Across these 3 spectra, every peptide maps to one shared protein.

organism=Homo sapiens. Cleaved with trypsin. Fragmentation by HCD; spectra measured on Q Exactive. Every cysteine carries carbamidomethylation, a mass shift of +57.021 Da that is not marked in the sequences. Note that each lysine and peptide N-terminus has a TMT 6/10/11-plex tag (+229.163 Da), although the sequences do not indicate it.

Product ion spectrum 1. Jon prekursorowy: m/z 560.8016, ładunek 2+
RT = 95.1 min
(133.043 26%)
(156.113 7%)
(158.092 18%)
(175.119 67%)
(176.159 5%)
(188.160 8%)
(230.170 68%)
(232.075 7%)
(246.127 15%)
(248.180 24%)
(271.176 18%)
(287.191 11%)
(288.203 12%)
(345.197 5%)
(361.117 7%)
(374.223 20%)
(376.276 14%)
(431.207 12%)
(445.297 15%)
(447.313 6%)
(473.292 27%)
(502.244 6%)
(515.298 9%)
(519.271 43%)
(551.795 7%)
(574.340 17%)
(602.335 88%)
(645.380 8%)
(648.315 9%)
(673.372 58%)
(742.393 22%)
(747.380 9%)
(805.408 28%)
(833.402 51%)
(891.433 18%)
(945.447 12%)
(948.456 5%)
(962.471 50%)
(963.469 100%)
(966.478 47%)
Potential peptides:
1. GSVEACIR (confidence 99%)
Marked peaks:
(133.043 26%) (immonium C(cam))
(156.113 7%) (n/a)
(158.092 18%) (y1-NH3+)
(175.119 67%) (y1+)
(176.159 5%) (n/a)
(188.160 8%) (n/a)
(230.170 68%) (cleaved tag)
(232.075 7%) (int(AC))
(246.127 15%) (n/a)
(248.180 24%) (n/a)
(271.176 18%) (y2-NH3+)
(287.191 11%) (b1+)
(288.203 12%) (y2+)
(345.197 5%) (n/a)
(361.117 7%) (int(EAC))
(374.223 20%) (b2+)
(376.276 14%) (n/a)
(431.207 12%) (y3-NH3+)
(445.297 15%) (a3+)
(447.313 6%) (n/a)
(473.292 27%) (b3+)
(502.244 6%) (y4-NH3+)
(515.298 9%) (n/a)
(519.271 43%) (y4+)
(551.795 7%) (p-H2O++)
(574.340 17%) (a4+)
(602.335 88%) (b4+)
(645.380 8%) (a5+)
(648.315 9%) (y5+)
(673.372 58%) (b5+)
(742.393 22%) (n/a)
(747.380 9%) (y6+)
(805.408 28%) (a6+)
(833.402 51%) (b6+)
(891.433 18%) (n/a)
(945.447 12%) (n/a)
(948.456 5%) (n/a)
(962.471 50%) (n/a)
(963.469 100%) (n/a)
(966.478 47%) (n/a)

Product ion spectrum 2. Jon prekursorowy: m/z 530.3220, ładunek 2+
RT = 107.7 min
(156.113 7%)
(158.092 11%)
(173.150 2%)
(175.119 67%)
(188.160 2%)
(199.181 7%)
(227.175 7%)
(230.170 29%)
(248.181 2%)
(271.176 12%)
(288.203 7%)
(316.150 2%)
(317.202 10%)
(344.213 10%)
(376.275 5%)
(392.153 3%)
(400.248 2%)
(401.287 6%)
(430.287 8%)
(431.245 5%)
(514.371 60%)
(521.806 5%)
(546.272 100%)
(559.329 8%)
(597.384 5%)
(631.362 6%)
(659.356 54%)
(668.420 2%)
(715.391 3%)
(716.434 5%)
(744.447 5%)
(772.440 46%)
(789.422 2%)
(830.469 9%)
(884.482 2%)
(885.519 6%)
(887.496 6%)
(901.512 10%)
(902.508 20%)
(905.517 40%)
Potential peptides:
1. NSDILIR (confidence 99%)
Marked peaks:
(156.113 7%) (n/a)
(158.092 11%) (y1-NH3+)
(173.150 2%) (n/a)
(175.119 67%) (y1+)
(188.160 2%) (n/a)
(199.181 7%) (int(IL-CO))
(227.175 7%) (int(IL))
(230.170 29%) (cleaved tag)
(248.181 2%) (n/a)
(271.176 12%) (y2-NH3+)
(288.203 7%) (y2+)
(316.150 2%) (int(SDI))
(317.202 10%) (n/a)
(344.213 10%) (b1+)
(376.275 5%) (n/a)
(392.153 3%) (n/a)
(400.248 2%) (n/a)
(401.287 6%) (y3+)
(430.287 8%) (n/a)
(431.245 5%) (b2+)
(514.371 60%) (y4+)
(521.806 5%) (p-NH3++)
(546.272 100%) (b3+)
(559.329 8%) (n/a)
(597.384 5%) (n/a)
(631.362 6%) (a4+)
(659.356 54%) (b4+)
(668.420 2%) (n/a)
(715.391 3%) (n/a)
(716.434 5%) (y6+)
(744.447 5%) (a5+)
(772.440 46%) (b5+)
(789.422 2%) (n/a)
(830.469 9%) (n/a)
(884.482 2%) (n/a)
(885.519 6%) (b6+)
(887.496 6%) (n/a)
(901.512 10%) (n/a)
(902.508 20%) (n/a)
(905.517 40%) (n/a)

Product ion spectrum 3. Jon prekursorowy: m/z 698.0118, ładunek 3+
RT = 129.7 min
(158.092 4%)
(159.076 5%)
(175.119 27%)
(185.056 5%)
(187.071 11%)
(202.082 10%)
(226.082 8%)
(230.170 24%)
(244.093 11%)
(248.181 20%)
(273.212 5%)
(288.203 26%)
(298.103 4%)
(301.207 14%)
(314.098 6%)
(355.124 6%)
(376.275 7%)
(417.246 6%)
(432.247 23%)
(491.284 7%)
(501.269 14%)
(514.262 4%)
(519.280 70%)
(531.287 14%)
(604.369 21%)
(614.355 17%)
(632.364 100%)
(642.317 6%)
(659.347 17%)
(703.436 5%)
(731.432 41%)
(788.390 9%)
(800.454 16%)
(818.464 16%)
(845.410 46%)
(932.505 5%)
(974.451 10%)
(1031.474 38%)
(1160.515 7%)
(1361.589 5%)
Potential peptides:
1. AMSLVSNEGEGEQNEIR (confidence 99%)
Marked peaks:
(158.092 4%) (y1-NH3+)
(159.076 5%) (int(EG-CO))
(175.119 27%) (y1+)
(185.056 5%) (n/a)
(187.071 11%) (int(EG))
(202.082 10%) (int(SN))
(226.082 8%) (int(NE-H2O))
(230.170 24%) (cleaved tag)
(244.093 11%) (int(NE))
(248.181 20%) (n/a)
(273.212 5%) (a1+)
(288.203 26%) (y2+)
(298.103 4%) (n/a)
(301.207 14%) (b1+)
(314.098 6%) (n/a)
(355.124 6%) (n/a)
(376.275 7%) (n/a)
(417.246 6%) (y3+)
(432.247 23%) (b2+)
(491.284 7%) (a3+)
(501.269 14%) (b3-H2O+)
(514.262 4%) (y4-NH3+)
(519.280 70%) (b3+)
(531.287 14%) (y4+)
(604.369 21%) (a4+)
(614.355 17%) (b4-H2O+)
(632.364 100%) (b4+)
(642.317 6%) (y5-NH3+)
(659.347 17%) (y5+)
(703.436 5%) (a5+)
(731.432 41%) (b5+)
(788.390 9%) (y6+)
(800.454 16%) (b6-H2O+)
(818.464 16%) (b6+)
(845.410 46%) (y7+)
(932.505 5%) (b7+)
(974.451 10%) (y8+)
(1031.474 38%) (y9+)
(1160.515 7%) (y10+)
(1361.589 5%) (y12+)

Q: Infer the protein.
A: Inositol 1,4,5-trisphosphate-gated calcium channel ITPR3 (ITPR3, Q14573).